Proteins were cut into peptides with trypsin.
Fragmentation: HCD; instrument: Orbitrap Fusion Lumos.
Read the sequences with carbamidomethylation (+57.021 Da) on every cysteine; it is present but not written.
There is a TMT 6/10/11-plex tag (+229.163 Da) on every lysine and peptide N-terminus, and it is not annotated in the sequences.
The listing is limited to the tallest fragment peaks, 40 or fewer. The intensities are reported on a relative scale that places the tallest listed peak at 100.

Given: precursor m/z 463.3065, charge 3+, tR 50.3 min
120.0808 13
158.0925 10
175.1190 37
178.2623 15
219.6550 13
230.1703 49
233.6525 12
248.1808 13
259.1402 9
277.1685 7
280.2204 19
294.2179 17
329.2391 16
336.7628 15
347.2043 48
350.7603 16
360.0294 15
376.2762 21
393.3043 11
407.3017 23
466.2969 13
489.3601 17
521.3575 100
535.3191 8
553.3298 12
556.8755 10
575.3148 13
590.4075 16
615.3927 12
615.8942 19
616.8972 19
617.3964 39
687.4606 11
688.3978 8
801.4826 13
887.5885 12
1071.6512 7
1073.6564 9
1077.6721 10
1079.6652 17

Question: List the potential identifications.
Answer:
- KLLLDATR: 0.99

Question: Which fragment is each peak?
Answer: y1+ +R (175.1190); y3+ +AT (347.2043); y5+ +LD (575.3148); y6+ +L (688.3978); y7+ +L (801.4826); b1++ +K (294.2179); b2++ +L (350.7603); b3++ +L (407.3017); b5++ +LD (521.3575); b6++ +A (556.8755); y1-NH3+ (158.0925); y2-NH3+ (259.1402); cleaved tag (230.1703)

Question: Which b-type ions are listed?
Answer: b1, b2, b3, b5 and b6.

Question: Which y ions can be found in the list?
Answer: y1, y3, y5, y6 and y7.

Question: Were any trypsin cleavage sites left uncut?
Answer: 1 in total, after K1.

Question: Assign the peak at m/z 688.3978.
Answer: m/z 688.3978 represents y6+, namely the last 6 residues (LLDATR), charge 1+.